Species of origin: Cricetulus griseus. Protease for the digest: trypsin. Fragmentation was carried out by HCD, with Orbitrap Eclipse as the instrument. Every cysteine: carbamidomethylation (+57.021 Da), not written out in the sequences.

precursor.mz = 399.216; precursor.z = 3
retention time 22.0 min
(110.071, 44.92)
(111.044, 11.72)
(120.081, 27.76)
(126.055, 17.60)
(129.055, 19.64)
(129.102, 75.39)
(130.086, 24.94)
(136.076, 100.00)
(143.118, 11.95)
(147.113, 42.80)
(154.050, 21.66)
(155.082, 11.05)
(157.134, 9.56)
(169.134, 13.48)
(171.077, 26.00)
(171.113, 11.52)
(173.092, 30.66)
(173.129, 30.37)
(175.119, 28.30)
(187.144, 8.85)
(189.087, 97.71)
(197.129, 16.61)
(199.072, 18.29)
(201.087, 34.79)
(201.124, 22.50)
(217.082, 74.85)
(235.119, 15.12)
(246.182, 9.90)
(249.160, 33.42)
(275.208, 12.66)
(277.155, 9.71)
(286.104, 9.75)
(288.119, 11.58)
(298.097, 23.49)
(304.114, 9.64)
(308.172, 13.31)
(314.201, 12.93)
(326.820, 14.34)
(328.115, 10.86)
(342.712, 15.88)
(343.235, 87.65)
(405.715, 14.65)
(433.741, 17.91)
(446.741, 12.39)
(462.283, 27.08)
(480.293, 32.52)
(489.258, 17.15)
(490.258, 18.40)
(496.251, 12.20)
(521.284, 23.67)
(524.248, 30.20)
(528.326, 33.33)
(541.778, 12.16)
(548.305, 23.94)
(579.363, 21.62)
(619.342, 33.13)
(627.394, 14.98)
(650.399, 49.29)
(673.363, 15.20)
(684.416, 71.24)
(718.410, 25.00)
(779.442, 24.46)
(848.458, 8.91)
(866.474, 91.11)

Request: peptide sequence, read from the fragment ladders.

Neutral precursor mass: 1194.626 Da, from m/z 399.216 at charge 3+.

The y ladder begins at 19.018 (water plus a proton) and is read from the C-terminus:
y1 147.113: +128.095 = K
y2 246.182: +99.069 = V
y3 343.235: +97.053 = P
y4 480.293: +137.058 = H
y5 579.363: +99.070 = V
y6 650.399: +71.036 = A
y7 779.442: +129.043 = E
y8 866.474: +87.032 = S
Remainder from the last y ion to MH+: 329.16 = a stretch that the mass alone does not identify

Sequence with mass gaps: (329.16 Da)SEAVHPVK.

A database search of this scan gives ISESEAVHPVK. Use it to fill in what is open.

ISE accounts for the 329.16 gap (calc. 329.159).
Calculated mass 1194.624 Da; observed 1194.626 Da.

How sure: very high
Peaks accounted for: 147.113 y1, 246.182 y2, 343.235 y3, 480.293 y4, 579.363 y5, 650.399 y6, 779.442 y7, 866.474 y8, 433.741 y8(2+), 541.778 y10(2+), 201.124 b2, 129.102 y1-H2O, 130.086 y1-NH3, 462.283 y4-H2O, 848.458 y8-H2O, 489.258 y9-H2O(2+), 173.129 a2, 286.104 internal SES-H2O, 288.119 internal SEA, 304.114 internal SES, 308.172 internal AVH, 110.071 imm H